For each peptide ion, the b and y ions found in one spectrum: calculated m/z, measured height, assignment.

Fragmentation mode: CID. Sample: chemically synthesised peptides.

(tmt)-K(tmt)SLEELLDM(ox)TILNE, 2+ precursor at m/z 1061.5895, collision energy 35
587.428 125 b(1)
589.319 42 y(5)
636.402 166 b(7)++
674.460 42 b(2)
693.916 999 b(8)++
736.355 83 y(6)
767.434 999 b(9)++
787.544 125 b(3)
817.957 666 b(10)++
851.382 166 y(7)
874.499 915 b(11)++
916.587 208 b(4)
931.041 749 b(12)++
988.063 915 b(13)++
1045.629 166 b(5)
1158.714 166 b(6)
1271.797 208 b(7)
1386.824 374 b(8)
1533.860 42 b(9)
1747.992 42 b(11)

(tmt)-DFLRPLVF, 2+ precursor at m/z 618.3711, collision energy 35
265.155 60 y(2)
345.197 300 b(1)
372.742 20 y(6)++
381.229 250 b(4)++
429.755 70 b(5)++
475.292 90 y(4)
486.297 430 b(6)++
492.266 140 b(2)
535.832 999 b(7)++
605.350 140 b(3)
631.393 40 y(5)
744.477 500 y(6)
761.451 210 b(4)
891.545 370 y(7)
971.588 40 b(6)
1070.656 30 b(7)

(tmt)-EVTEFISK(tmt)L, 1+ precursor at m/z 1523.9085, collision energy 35
458.281 30 b(2)
489.360 90 y(2)
559.329 80 b(3)
576.392 260 y(3)
688.371 400 b(4)
689.476 190 y(4)
835.440 719 b(5)
836.544 400 y(5)
948.524 729 b(6)
965.587 130 y(6)
1035.556 280 b(7)
1066.635 270 y(7)
1165.703 370 y(8)
1392.814 999 b(8)

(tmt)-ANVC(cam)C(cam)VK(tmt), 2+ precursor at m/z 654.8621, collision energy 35
301.207 329 b(1)
376.276 999 y(1)
398.206 66 y(4)++
415.250 486 b(2)
475.344 342 y(2)
504.762 92 y(6)++
514.319 526 b(3)
635.375 657 y(3)
674.349 460 b(4)
795.405 920 y(4)
834.380 302 b(5)
894.474 460 y(5)
933.448 670 b(6)
1008.517 736 y(6)